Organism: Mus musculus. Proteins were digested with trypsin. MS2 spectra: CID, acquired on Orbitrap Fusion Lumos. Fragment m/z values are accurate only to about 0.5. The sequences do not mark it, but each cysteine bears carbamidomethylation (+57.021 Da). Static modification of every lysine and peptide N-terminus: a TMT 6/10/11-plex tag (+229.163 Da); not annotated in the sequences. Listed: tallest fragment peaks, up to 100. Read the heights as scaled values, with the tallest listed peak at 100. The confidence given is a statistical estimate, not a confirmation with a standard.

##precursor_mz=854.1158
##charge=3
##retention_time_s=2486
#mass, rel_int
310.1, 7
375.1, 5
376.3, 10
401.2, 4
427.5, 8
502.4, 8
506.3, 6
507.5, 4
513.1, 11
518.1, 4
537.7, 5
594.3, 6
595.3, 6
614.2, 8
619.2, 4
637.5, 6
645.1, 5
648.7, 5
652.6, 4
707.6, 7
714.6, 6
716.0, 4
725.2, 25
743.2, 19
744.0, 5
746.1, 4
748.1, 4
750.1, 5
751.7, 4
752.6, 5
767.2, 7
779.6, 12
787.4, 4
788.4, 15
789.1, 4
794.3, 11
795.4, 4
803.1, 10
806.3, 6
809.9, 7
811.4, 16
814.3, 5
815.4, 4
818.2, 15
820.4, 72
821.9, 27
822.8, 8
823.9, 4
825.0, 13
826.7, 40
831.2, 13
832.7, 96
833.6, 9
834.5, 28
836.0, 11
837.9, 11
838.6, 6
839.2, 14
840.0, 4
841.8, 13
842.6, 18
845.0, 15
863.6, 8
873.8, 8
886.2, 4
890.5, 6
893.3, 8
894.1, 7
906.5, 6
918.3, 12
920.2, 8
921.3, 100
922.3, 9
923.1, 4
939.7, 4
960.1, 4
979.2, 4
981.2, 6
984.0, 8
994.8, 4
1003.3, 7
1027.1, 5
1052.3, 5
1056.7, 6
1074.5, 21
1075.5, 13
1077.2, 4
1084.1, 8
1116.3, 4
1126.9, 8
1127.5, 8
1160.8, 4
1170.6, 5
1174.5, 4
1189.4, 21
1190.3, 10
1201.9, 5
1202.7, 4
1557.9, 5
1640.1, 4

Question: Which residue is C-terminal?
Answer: K (lysine).

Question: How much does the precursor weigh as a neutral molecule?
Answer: In daltons, 2559.326, from (m/z − 1.00728) × 3.

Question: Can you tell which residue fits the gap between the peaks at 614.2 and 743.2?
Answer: Observed difference: 129.0. Matching residue: glutamate (E). Residue mass: 129.0.

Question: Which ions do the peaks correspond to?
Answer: b6 921.3; y13^2 820.4; b14-H2O^2 826.7; b4 725.2; y4 743.2; y13-H2O^2 811.4; y15^2 918.3; b13^2 779.6; y2 513.1; a5 794.3; b14^2 836.0; y1 376.3; b6 isotope 922.3; b18-H2O^2 or y18^2 1084.1; y16^2 984.0; y3 614.2; y6 1003.3; b3 594.3

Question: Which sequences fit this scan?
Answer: {"YNSMPVPGPNGTILM[Oxidation]ETHK": 0.99}

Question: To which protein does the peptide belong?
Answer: High affinity copper uptake protein 1 (Slc31a1, Q8K211), residues 109 to 127.

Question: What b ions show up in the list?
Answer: b3, b4, b6, b13 and b14.